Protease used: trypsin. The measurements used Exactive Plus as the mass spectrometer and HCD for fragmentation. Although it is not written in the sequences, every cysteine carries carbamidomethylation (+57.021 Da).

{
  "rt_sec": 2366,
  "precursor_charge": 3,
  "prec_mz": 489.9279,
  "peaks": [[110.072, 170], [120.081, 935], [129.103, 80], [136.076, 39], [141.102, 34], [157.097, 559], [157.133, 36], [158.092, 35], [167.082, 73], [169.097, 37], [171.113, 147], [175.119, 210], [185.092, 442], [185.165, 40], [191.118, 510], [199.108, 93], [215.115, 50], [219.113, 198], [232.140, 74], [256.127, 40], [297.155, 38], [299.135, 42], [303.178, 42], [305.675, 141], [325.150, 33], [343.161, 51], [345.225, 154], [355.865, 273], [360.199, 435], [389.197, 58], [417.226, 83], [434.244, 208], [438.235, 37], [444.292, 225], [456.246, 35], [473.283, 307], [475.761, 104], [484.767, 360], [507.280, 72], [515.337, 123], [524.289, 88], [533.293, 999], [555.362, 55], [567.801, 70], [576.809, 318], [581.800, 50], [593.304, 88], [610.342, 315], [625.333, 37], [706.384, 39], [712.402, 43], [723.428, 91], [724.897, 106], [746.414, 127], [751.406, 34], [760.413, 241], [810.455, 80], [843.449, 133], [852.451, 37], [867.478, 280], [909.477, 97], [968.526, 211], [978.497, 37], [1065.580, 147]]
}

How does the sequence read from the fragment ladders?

The 3+ precursor ion, m/z 489.9279, has neutral mass 1466.762 Da.

Reading the y ions from the C-terminus, with water plus a proton (19.018) as the start:
y1 175.119: +156.101 = R
y(n) 303.178: +128.059 = a gap that could be Q, or A + G
y(n) 360.199: +57.021 = G
y(n) 473.283: +113.084 = L/I
y(n) 610.342: +137.059 = H
y(n) 723.428: +113.086 = L/I
y(n) 810.455: +87.027 = S
y(n) 867.478: +57.023 = G
y(n) 968.526: +101.048 = T
y(n) 1065.580: +97.054 = P
From the last y ion to the intact peptide (MH+): 402.19 = a gap that this step does not resolve

These steps get as far as <402.19>PTGSLHLG<128.059>R, leaving the gaps open. L stands for leucine or isoleucine, which have the same mass.

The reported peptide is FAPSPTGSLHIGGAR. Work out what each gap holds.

Gap 402.19 -> FAPS (402.190)
Gap 128.059 -> GA (128.059)
The whole peptide comes to 1466.763 Da, against 1466.762 measured.

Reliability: 0.98
Fragment assignments: {"110.07": "imm. H", "120.08": "imm. F", "141.10": "int. AP-CO", "157.10": "int. PS-CO", "158.09": "y1-NH3+", "167.08": "int. PS-H2O", "169.10": "int. AP", "171.11": "int. IG", "175.12": "y1+", "185.09": "int. PS", "191.12": "a2+", "199.11": "int. PT", "219.11": "b2+", "256.13": "int. APS", "303.18": "y3+", "305.68": "y6++", "343.16": "int. SPTG", "360.20": "y4+", "417.23": "y13+++", "434.24": "y9++", "456.25": "int. PTGSL", "473.28": "y5+", "475.76": "y10-H2O++", "484.77": "y10++", "524.29": "y11-H2O++", "533.29": "y11++", "567.80": "y12-H2O++", "576.81": "y12++", "593.30": "int. PTGSLH", "610.34": "y6+", "625.33": "y13++", "723.43": "y7+", "810.46": "y8+", "867.48": "y9+", "968.53": "y10+", "1065.58": "y11+"}